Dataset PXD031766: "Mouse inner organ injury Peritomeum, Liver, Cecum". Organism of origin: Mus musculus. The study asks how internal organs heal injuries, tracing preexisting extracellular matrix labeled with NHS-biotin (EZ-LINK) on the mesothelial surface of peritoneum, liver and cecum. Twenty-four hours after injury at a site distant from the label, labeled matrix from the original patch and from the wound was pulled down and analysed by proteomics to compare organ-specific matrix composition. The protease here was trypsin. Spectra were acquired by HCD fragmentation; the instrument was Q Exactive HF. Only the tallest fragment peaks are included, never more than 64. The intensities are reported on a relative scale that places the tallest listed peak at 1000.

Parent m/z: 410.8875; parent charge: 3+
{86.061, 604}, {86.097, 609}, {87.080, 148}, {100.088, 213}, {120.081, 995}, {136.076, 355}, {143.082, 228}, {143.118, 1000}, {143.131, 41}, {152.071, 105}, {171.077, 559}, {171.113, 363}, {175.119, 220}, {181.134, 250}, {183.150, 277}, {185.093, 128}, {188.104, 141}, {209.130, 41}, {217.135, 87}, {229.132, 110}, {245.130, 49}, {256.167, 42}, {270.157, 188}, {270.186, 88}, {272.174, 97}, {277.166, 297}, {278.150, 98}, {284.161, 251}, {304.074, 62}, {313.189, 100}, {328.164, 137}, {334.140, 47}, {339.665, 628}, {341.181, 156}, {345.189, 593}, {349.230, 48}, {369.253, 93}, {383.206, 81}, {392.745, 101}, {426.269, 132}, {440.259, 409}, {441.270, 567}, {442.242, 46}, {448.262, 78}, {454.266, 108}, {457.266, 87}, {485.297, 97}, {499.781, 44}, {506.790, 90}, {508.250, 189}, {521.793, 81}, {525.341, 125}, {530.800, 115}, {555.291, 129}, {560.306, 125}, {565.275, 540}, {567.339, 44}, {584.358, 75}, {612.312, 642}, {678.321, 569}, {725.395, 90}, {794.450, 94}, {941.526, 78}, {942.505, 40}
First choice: LGVP(ox)GLP(ox)GYP(ox)GR
How sure: 0.70
Observed mass: 1229.641 Da
Annotated peaks:
{86.061, 604} [unknown], {86.097, 609} [immonium L/I], {87.080, 148} [unknown], {100.088, 213} [unknown], {120.081, 995} [unknown], {136.076, 355} [immonium Y], {143.082, 228} [int P(ox)G-CO], {143.118, 1000} [a2+], {143.131, 41} [unknown], {152.071, 105} [unknown], {171.077, 559} [int P(ox)G], {171.113, 363} [b2+], {175.119, 220} [y1+], {181.134, 250} [unknown], {183.150, 277} [unknown], {185.093, 128} [unknown], {188.104, 141} [unknown], {209.130, 41} [unknown], {217.135, 87} [unknown], {229.132, 110} [unknown], {245.130, 49} [unknown], {256.167, 42} [unknown], {270.157, 188} [unknown], {270.186, 88} [b3+], {272.174, 97} [unknown], {277.166, 297} [unknown], {278.150, 98} [unknown], {284.161, 251} [int P(ox)GL], {304.074, 62} [unknown], {313.189, 100} [unknown], {328.164, 137} [y3-NH3+], {334.140, 47} [int P(ox)GY], {339.665, 628} [y6++], {341.181, 156} [int GLP(ox)G], {345.189, 593} [y3+], {349.230, 48} [unknown], {369.253, 93} [unknown], {383.206, 81} [unknown], {392.745, 101} [unknown], {426.269, 132} [unknown], {440.259, 409} [unknown], {441.270, 567} [unknown], {442.242, 46} [unknown], {448.262, 78} [unknown], {454.266, 108} [unknown], {457.266, 87} [unknown], {485.297, 97} [unknown], {499.781, 44} [unknown], {506.790, 90} [unknown], {508.250, 189} [y4+], {521.793, 81} [unknown], {525.341, 125} [unknown], {530.800, 115} [unknown], {555.291, 129} [unknown], {560.306, 125} [unknown], {565.275, 540} [y5+], {567.339, 44} [unknown], {584.358, 75} [unknown], {612.312, 642} [unknown], {678.321, 569} [y6+], {725.395, 90} [unknown], {794.450, 94} [unknown], {941.526, 78} [unknown], {942.505, 40} [unknown]